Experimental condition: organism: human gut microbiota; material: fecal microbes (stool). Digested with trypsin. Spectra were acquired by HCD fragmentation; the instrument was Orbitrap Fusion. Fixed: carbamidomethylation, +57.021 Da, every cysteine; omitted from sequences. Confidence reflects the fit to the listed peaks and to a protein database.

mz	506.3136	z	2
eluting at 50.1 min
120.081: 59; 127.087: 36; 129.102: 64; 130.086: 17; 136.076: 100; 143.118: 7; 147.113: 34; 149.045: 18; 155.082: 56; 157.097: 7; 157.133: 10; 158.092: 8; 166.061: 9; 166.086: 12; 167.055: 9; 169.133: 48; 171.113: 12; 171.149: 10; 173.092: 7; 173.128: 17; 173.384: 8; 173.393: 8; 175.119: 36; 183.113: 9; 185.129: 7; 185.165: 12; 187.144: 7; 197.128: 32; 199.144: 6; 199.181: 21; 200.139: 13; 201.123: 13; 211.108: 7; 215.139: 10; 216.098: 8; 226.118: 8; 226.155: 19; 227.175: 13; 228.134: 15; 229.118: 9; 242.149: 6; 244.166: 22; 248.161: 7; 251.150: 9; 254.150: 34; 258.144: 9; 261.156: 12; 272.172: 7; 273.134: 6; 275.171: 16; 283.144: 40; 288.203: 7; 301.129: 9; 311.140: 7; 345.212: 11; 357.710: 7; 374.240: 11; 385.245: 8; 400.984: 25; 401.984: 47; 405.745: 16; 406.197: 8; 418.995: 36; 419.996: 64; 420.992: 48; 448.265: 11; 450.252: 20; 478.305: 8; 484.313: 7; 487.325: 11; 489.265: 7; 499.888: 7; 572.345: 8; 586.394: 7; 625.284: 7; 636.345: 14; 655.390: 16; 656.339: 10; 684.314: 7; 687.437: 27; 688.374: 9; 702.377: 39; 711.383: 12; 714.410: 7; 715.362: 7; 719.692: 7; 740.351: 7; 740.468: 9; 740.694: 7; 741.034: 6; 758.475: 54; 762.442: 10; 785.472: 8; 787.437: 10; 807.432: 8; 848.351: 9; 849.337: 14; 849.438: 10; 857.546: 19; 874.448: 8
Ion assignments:
y1-H2O 129.102
b2 155.082
y7 758.475
a2 127.087
y1 147.113
b3 254.150
y6 687.437
a3 226.155
y8 857.546
y1-NH3 130.086
y2 275.171
y3 374.240
y4 487.325
y2-NH3 258.144
y7-H2O 740.468
int ATVL 385.245
y5 586.394
Possible peptides:
  GPVATVLVQK, 99%
Chemical formula: C46H82N12O13 | Calculated monoisotopic mass: 1010.6124 Da | Mass error: +0.2 ppm | Explained intensity: 25% | Precursor neutral mass: 1010.613 Da | Order taken from the database: G1-P2